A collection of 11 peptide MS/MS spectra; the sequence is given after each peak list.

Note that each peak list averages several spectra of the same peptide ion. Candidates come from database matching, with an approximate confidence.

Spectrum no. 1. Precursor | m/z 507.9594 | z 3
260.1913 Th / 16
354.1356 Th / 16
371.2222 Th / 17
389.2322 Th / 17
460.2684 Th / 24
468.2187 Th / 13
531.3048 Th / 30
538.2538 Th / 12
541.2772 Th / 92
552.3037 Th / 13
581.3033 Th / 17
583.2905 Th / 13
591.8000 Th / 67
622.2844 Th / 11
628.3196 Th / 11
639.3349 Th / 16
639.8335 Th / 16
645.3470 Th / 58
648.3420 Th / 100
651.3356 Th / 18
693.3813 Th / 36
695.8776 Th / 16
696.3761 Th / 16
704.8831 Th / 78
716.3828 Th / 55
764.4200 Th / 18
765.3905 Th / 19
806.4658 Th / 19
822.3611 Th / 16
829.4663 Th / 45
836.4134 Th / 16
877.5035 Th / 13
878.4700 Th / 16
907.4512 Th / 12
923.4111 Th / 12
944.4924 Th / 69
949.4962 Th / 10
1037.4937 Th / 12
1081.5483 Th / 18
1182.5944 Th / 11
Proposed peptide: LLLTHDLANAAELK (prob. 0.99)
Formula: C68H116N18O21
Share of listed intensity explained: 80%
Bond coverage: 12 of 13
Fragment matches: [(648.3420, "y12++"), (541.2772, "y10++"), (704.8831, "y13++"), (944.4924, "y9"), (591.8000, "y11++"), (645.3470, "y6"), (716.3828, "y7"), (829.4663, "y8"), (693.3813, "b6"), (531.3048, "y5"), (460.2684, "y4"), (806.4658, "b7"), (1081.5483, "y10"), (389.2322, "y3"), (371.2222, "y3-H2O"), (354.1356, "internal THD"), (639.8335, "y12-NH3++"), (260.1913, "y2"), (696.3761, "y13-NH3++"), (695.8776, "y13-H2O++"), (639.3349, "y12-H2O++"), (877.5035, "b8"), (583.2905, "y11-NH3++"), (1182.5944, "y11"), (628.3196, "y6-NH3")]

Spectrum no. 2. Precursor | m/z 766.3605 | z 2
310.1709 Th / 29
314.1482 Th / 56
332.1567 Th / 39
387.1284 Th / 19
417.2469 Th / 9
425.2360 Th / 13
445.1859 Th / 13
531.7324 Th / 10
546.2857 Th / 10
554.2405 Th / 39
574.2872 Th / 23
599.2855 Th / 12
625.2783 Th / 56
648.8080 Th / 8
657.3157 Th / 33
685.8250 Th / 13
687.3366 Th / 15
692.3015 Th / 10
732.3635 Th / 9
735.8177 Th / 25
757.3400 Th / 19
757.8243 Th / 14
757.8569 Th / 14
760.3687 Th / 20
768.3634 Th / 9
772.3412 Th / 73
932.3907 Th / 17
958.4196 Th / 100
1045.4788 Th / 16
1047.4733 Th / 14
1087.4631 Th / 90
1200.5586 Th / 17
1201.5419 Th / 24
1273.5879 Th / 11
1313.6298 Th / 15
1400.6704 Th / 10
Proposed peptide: MSLLEWFAN[Deamidated]EYK (prob. 0.99)
Formula: C72H102N14O21S
Share of listed intensity explained: 76%
Bond coverage: 9 of 11
Fragment matches: [(958.4196, "y7"), (1087.4631, "y8"), (772.3412, "y6"), (625.2783, "y5"), (314.1482, "b3-H2O"), (554.2405, "y4"), (332.1567, "b3"), (657.3157, "y10++"), (310.1709, "y2"), (1201.5419, "y9 M+1"), (574.2872, "b5"), (760.3687, "b6"), (757.3400, "precursor-H2O++"), (1200.5586, "y9"), (1313.6298, "y10"), (757.8569, "precursor-NH3++"), (1400.6704, "y11"), (546.2857, "a5"), (732.3635, "a6"), (648.8080, "y10-NH3++")]

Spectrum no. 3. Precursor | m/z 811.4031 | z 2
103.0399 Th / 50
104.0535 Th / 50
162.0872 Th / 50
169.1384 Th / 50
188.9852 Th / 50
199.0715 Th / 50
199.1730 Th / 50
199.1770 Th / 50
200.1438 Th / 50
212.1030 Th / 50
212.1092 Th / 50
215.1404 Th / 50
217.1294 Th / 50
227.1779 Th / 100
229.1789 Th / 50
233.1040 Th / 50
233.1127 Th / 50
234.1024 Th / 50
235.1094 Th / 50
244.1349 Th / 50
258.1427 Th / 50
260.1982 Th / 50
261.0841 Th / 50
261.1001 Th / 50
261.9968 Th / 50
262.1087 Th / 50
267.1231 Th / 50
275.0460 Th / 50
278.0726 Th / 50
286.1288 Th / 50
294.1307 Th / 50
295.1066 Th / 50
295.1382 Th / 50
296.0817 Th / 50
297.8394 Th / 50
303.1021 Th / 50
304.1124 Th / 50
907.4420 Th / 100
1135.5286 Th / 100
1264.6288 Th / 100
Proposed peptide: LLMEIDSQSSEIEK (prob. 0.90)
Formula: C68H116N16O27S
Share of listed intensity explained: 27%
Bond coverage: 4 of 13
Fragment matches: [(227.1779, "b2"), (907.4420, "y8"), (1135.5286, "y10"), (1264.6288, "y11"), (104.0535, "immonium M"), (199.1770, "a2"), (258.1427, "y2-H2O"), (304.1124, "internal SSE")]

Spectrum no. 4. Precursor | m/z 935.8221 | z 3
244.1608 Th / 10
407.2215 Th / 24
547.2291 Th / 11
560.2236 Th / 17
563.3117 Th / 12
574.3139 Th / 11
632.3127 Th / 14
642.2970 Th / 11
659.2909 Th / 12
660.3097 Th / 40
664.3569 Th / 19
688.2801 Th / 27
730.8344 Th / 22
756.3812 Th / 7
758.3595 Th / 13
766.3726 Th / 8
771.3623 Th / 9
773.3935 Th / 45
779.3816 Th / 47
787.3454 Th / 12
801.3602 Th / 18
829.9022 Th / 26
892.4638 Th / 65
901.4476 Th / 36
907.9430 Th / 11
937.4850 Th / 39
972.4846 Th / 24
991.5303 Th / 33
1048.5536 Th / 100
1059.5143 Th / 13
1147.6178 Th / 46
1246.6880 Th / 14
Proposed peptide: LSDSSGLLQASGGATDVVVGVIDTGVYPK (prob. 0.99)
Formula: C122H201N31O44
Share of listed intensity explained: 72%
Bond coverage: 16 of 28
Fragment matches: [(1048.5536, "y10"), (892.4638, "y8"), (779.3816, "y7"), (1147.6178, "y11"), (773.3935, "b8"), (660.3097, "b7"), (901.4476, "b9"), (991.5303, "y9"), (972.4846, "b10"), (407.2215, "y3"), (664.3569, "y6"), (1246.6880, "y12"), (632.3127, "a7"), (1059.5143, "b11"), (563.3117, "y5"), (547.2291, "b6"), (642.2970, "b7-H2O"), (574.3139, "y11++"), (244.1608, "y2")]

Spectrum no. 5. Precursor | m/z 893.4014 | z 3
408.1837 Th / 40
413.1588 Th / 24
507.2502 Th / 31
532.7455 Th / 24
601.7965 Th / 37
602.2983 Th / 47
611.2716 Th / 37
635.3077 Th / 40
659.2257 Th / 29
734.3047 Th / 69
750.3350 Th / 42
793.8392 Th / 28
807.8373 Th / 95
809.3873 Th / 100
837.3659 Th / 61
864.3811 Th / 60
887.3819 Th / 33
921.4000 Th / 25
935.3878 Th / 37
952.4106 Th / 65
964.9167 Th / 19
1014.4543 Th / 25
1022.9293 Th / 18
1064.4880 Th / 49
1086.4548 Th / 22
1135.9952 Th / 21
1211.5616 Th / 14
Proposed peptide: LLHDC[Carbamidomethyl]GLPAEDMDFINSDGAVM[Oxidation]NK (prob. 0.90)
Formula: C112H176N30O40S3
Share of listed intensity explained: 80%
Bond coverage: 10 of 23
Fragment matches: [(809.3873, "b7"), (807.8373, "b14++"), (734.3047, "b13++"), (837.3659, "y8"), (864.3811, "b15++"), (1064.4880, "y10"), (750.3350, "y7"), (408.1837, "y3"), (635.3077, "y6"), (935.3878, "y17++"), (611.2716, "b11++"), (887.3819, "precursor-H2O+++"), (507.2502, "y4"), (659.2257, "internal PAEDMD"), (921.4000, "b16++"), (413.1588, "internal PAED"), (532.7455, "y10++"), (1086.4548, "b20++"), (1135.9952, "b21++"), (964.9167, "b17++"), (1211.5616, "y11")]

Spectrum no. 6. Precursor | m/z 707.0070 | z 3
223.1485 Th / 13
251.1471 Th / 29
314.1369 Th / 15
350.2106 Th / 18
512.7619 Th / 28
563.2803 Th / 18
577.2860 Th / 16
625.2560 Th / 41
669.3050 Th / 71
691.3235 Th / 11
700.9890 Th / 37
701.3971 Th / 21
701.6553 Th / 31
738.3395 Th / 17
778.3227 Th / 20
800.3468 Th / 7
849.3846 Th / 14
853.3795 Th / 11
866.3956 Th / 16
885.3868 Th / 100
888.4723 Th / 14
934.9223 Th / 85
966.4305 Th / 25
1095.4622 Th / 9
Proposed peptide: LHVTIHADHEGGNISSHTGH (prob. 0.90)
Formula: C89H135N31O30
Share of listed intensity explained: 83%
Bond coverage: 10 of 19
Fragment matches: [(885.3868, "y17++"), (934.9223, "y18++"), (669.3050, "y19+++"), (625.2560, "y6"), (700.9890, "precursor-H2O+++"), (251.1471, "b2"), (512.7619, "b9++"), (966.4305, "y10"), (701.3971, "b6"), (778.3227, "y15++"), (350.2106, "b3"), (738.3395, "y7"), (577.2860, "b10++"), (314.1369, "y3"), (223.1485, "a2"), (691.3235, "b13++"), (1095.4622, "y11")]

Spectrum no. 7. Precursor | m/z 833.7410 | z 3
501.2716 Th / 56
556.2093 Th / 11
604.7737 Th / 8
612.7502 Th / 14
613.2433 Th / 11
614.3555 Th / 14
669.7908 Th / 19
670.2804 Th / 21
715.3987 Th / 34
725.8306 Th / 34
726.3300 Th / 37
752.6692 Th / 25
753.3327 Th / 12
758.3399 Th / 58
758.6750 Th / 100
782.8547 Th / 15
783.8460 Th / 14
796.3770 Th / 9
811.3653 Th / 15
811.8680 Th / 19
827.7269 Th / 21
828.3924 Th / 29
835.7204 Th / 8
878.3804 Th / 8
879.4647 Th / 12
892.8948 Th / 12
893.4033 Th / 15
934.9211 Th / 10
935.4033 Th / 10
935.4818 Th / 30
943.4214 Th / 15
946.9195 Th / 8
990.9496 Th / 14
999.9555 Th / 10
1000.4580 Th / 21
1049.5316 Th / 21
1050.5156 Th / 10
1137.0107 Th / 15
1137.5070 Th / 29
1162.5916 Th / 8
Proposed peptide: LLPHFSTHDC[Carbamidomethyl]EINGYTIPAGTR (prob. 0.99)
Formula: C110H167N31O34S
Share of listed intensity explained: 75%
Bond coverage: 11 of 21
Fragment matches: [(758.6750, "y20+++ M+1"), (758.3399, "y20+++"), (501.2716, "y5"), (726.3300, "y13++"), (725.8306, "b12++"), (715.3987, "y7"), (935.4818, "y9"), (1137.5070, "y20++ M+1"), (827.7269, "precursor-H2O+++"), (1000.4580, "b17++ M+1"), (1049.5316, "y10"), (811.8680, "b14++ M+1"), (782.8547, "b13++"), (811.3653, "b14++"), (893.4033, "b15++ M+1"), (1137.0107, "y20++"), (943.4214, "b16++"), (614.3555, "y6"), (783.8460, "y14++"), (990.9496, "b17-H2O++"), (892.8948, "b15++"), (999.9555, "b17++"), (934.9211, "b16-NH3++"), (1162.5916, "y11"), (604.7737, "b10++")]

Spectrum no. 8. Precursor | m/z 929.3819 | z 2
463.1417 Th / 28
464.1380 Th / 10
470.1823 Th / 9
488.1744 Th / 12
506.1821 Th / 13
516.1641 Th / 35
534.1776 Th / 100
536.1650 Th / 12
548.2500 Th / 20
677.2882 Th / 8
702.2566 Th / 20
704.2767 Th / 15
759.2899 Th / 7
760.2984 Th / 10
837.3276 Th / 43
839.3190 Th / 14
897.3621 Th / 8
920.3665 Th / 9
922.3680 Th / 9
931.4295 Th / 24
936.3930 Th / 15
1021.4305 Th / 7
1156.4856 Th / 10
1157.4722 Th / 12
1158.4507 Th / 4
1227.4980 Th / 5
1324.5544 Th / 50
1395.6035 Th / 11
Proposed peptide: M[Oxidation]GEEAPAGYVC[Carbamidomethyl]EGGVC[Carbamidomethyl]R (prob. 0.99)
Formula: C74H116N22O28S3
Share of listed intensity explained: 83%
Bond coverage: 9 of 16
Fragment matches: [(534.1776, "b5"), (1324.5544, "y12"), (837.3276, "y7"), (516.1641, "b5-H2O"), (463.1417, "b4"), (702.2566, "b7"), (548.2500, "y5"), (936.3930, "y8"), (506.1821, "a5"), (1157.4722, "y10 M+1"), (1395.6035, "y13"), (464.1380, "b4 M+1"), (1156.4856, "y10"), (922.3680, "b9"), (470.1823, "b5-CH4SO"), (920.3665, "precursor-H2O++"), (897.3621, "precursor-CH4SO++"), (677.2882, "y6"), (1021.4305, "b10"), (759.2899, "b8"), (1227.4980, "y11")]

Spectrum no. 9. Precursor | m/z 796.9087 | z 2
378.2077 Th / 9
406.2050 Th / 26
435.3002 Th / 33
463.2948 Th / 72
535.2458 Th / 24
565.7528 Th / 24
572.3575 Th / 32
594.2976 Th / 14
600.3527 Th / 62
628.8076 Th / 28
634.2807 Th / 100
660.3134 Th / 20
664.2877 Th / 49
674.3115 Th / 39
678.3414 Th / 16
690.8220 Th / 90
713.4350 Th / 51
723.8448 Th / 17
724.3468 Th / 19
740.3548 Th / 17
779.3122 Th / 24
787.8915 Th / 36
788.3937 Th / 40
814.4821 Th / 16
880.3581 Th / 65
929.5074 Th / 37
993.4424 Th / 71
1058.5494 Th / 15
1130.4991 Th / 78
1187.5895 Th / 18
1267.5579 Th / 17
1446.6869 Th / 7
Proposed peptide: LVLHHLTDEEC[Carbamidomethyl]VK (prob. 0.99)
Formula: C69H113N19O22S
Share of listed intensity explained: 94%
Bond coverage: 12 of 12
Fragment matches: [(634.2807, "y10++"), (690.8220, "y11++"), (1130.4991, "y9"), (463.2948, "b4"), (993.4424, "y8"), (880.3581, "y7"), (600.3527, "b5"), (713.4350, "b6"), (664.2877, "y5"), (788.3937, "precursor-H2O++ M+1"), (674.3115, "b11++"), (929.5074, "b8"), (787.8915, "precursor-H2O++"), (435.3002, "a4"), (572.3575, "a5"), (406.2050, "y3"), (779.3122, "y6"), (535.2458, "y4"), (565.7528, "y9++"), (724.3468, "b12++ M+1"), (1187.5895, "b10"), (723.8448, "b12++"), (740.3548, "y12++"), (1267.5579, "y10"), (814.4821, "b7"), (1058.5494, "b9"), (594.2976, "b10++"), (1446.6869, "b12")]

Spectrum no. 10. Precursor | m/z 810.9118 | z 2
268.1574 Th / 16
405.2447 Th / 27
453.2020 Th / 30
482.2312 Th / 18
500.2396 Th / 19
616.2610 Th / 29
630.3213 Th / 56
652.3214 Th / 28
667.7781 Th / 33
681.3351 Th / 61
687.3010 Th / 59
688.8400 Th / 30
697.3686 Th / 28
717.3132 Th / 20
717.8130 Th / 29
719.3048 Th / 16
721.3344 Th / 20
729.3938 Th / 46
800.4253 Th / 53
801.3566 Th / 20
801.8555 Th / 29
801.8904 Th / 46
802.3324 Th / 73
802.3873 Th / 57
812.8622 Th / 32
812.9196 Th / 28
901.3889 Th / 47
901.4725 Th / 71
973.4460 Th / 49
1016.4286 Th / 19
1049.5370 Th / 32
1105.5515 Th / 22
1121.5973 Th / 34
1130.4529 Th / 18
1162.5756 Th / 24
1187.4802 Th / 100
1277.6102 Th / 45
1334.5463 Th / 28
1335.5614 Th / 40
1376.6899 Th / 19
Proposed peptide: LMVDGGFTAVNNNLR (prob. 0.99)
Formula: C69H113N21O22S
Share of listed intensity explained: 34%
Bond coverage: 7 of 14
Fragment matches: [(901.4725, "y8"), (802.3873, "precursor-NH3++"), (630.3213, "y5"), (800.4253, "y7"), (973.4460, "b10-H2O"), (729.3938, "y6"), (801.8904, "precursor-H2O++"), (1277.6102, "y12"), (688.8400, "y13++"), (1162.5756, "y11"), (1376.6899, "y13")]

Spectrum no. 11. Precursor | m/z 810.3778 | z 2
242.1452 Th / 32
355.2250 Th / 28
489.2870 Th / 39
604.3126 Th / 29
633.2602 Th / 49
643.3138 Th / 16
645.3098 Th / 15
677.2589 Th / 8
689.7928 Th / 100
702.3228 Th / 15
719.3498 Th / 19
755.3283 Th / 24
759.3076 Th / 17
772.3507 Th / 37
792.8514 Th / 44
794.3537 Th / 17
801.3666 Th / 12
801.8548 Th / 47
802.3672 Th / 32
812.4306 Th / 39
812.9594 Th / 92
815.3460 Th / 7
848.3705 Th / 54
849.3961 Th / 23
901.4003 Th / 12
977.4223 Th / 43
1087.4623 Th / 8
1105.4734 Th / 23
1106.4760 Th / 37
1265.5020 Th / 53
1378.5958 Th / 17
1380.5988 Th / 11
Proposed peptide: LQIC[Carbamidomethyl]QEEDDWKR (prob. 0.99)
Formula: C68H106N20O24S
Share of listed intensity explained: 69%
Bond coverage: 8 of 11
Fragment matches: [(689.7928, "y10++"), (848.3705, "y6"), (1265.5020, "y9"), (633.2602, "y9++"), (801.8548, "precursor-NH3++"), (977.4223, "y7"), (489.2870, "y3"), (772.3507, "b6"), (802.3672, "precursor-NH3++ M+1"), (242.1452, "b2"), (604.3126, "y4"), (355.2250, "b3"), (755.3283, "b6-NH3"), (1105.4734, "y8"), (719.3498, "y5"), (1378.5958, "y10"), (643.3138, "b5"), (702.3228, "y5-NH3"), (801.3666, "precursor-H2O++"), (901.4003, "b7"), (1087.4623, "y8-H2O")]

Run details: Derived from Zea mays. Which fragmentation method? CID.